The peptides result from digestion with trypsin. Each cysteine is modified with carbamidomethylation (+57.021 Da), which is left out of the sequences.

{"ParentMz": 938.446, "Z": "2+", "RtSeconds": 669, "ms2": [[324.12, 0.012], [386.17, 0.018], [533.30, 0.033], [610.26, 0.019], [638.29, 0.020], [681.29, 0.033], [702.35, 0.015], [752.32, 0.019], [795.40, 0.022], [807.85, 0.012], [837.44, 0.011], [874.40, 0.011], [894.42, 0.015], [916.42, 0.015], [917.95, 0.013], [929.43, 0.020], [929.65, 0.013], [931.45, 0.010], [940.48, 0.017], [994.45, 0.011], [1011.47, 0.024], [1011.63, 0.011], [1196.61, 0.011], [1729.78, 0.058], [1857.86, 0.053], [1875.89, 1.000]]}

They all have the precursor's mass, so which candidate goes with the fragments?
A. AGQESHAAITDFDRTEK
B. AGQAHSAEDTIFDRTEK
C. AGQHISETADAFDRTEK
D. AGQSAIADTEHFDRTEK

(A)
b and y ions matched in the spectrum: 10 for A, 5 for B, 4 for C and 4 for D.

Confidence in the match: 99%
Matched peaks: b4 at 386.17 | y4 at 533.30 | b6 at 610.26 | b7 at 681.29 | y12++ at 702.35 | b8 at 752.32 | y6 at 795.40 | y15++ at 874.40 | y16-NH3++ at 894.42 | prec-H2O++ at 929.43 | y8-NH3 at 994.45 | y8 at 1011.47 | b16 at 1729.78 | prec at 1875.89